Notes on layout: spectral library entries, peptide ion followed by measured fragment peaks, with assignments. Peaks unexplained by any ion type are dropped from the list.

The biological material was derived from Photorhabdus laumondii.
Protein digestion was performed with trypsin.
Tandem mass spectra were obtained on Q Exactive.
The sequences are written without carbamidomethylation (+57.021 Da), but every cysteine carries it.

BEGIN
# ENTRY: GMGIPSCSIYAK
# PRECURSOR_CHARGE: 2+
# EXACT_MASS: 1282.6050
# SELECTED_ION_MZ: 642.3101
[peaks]
1095.545 | 5% <y10>
925.446 | 100% <y8>
828.393 | 11% <y7>
741.360 | 5% <y6>
708.302 | 7% <int. PSCSIY>
545.240 | 8% <int. PSCSI>
463.226 | 28% <y8 2+>
432.156 | 7% <int. PSCS>
381.214 | 11% <y3>
359.173 | 5% <b4>
331.180 | 41% <a4>
246.091 | 66% <b3>
235.108 | 20% <int. YA>
207.113 | 34% <int. YA-CO>
189.070 | 26% <b2>
161.075 | 17% <a2>
147.113 | 12% <y1>
136.076 | 14% <imm. Y>
130.087 | 5% <y1-NH3>
129.103 | 14% <y1-H2O>
END
Certainty: confident

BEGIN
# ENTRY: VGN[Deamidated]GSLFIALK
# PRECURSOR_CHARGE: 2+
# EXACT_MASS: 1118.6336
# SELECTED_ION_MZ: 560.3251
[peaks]
1020.573 | 100% <y10>
1002.558 | 9% <y10-H2O>
963.551 | 38% <y9>
848.525 | 21% <y8>
791.502 | 16% <y7>
704.471 | 16% <y6>
591.387 | 28% <y5>
473.276 | 5% <y9-H2O 2+>
444.317 | 20% <y4>
332.197 | 5% <int. FIA>
331.234 | 31% <y3>
260.197 | 12% <y2>
201.123 | 5% <int. SL>
173.056 | 11% <int. GN[Deamidated]>
157.097 | 56% <b2>
147.113 | 26% <y1>
145.061 | 9% <int. GS>
130.087 | 10% <y1-NH3>
129.103 | 40% <a2>
120.081 | 25% <imm. F>
86.097 | 87% <imm. L/I>
84.082 | 8% <imm. K-NH3>
END
Certainty: confident